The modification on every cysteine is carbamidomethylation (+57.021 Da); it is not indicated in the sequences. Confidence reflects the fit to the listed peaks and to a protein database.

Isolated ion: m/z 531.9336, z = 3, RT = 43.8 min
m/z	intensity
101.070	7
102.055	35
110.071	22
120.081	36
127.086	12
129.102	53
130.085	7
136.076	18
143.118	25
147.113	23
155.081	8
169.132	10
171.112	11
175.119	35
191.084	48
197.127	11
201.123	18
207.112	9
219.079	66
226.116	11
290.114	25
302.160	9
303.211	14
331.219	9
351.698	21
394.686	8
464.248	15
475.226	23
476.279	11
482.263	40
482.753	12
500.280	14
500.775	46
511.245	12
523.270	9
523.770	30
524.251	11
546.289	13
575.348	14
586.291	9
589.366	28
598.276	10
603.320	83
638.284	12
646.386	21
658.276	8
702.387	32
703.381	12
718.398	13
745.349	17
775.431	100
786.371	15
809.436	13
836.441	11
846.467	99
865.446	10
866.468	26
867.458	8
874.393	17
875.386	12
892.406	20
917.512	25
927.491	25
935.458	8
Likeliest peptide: EGDKVSFEVGQDRK (90%)
Calculated monoisotopic mass: 1592.7794 Da; Mass error: -0.3 ppm; Matched intensity: 30%; Neutral mass: 1592.779 Da
Peak labels:
* 101.070 = imm Q
* 102.055 = a1
* 120.081 = imm F
* 129.102 = y1-H2O
* 130.085 = y1-NH3
* 147.113 = y1
* 302.160 = y5^2+
* 303.211 = y2
* 351.698 = y6^2+
* 511.245 = b5-H2O
* 546.289 = y4
* 586.291 = y5-NH3
* 598.276 = b6-H2O
* 603.320 = y5
* 702.387 = y6
* 745.349 = b7-H2O
* 874.393 = b8-H2O
* 875.386 = b8-NH3
* 892.406 = b8
Likely also present: M(+15.99)AAGETTVIR [z=2] - y1 175.119, b2 219.079, b3 290.114, y5 589.366, y7 775.431, y8 846.467

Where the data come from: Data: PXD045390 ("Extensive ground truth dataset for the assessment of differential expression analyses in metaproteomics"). Protein digestion was performed with trypsin. Measured on Orbitrap Exploris 480 (HCD).